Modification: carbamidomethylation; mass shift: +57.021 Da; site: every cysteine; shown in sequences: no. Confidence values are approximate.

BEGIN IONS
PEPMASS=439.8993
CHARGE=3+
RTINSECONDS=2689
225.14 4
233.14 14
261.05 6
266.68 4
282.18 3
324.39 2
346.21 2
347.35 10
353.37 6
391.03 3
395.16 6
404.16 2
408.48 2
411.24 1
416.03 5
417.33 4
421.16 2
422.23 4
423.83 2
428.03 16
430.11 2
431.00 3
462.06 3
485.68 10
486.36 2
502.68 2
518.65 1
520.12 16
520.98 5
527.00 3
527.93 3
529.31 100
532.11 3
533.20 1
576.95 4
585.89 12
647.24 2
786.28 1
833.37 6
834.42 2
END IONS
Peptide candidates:
* FLSHWDHITR(+6) (prob. 0.99)
Modified residues: a heavy SILAC label on R10
Formula: C55[13C]6H86N18O15
Calculated monoisotopic mass: 1316.6721 Da
Intensity explained: 73%
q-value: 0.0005
Neutral mass: 1316.676 Da
Residues whose order the peaks leave open: T9-R10
Fragment ions: 282.18 y2; 395.16 y3; 532.11 y4; 266.68 y4^2; 647.24 y5; 833.37 y6; 417.33 y6^2; 485.68 y7^2; 529.31 y8^2; 585.89 y9^2; 261.05 b2; 786.28 b6; 462.06 b7^2; 520.12 y8-18^2; 347.35 y8-18^3; 233.14 a2; 834.42 y6 M+1

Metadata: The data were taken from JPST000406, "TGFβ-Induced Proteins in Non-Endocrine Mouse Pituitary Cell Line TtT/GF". Organism: Mus musculus. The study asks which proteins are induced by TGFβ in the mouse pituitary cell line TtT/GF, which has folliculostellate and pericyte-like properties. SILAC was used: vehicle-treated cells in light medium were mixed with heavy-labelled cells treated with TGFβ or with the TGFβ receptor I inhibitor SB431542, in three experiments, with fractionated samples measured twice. The digestion used trypsin. Instrument = LTQ Orbitrap. MS2 resolution: low (0.5 m/z tolerance).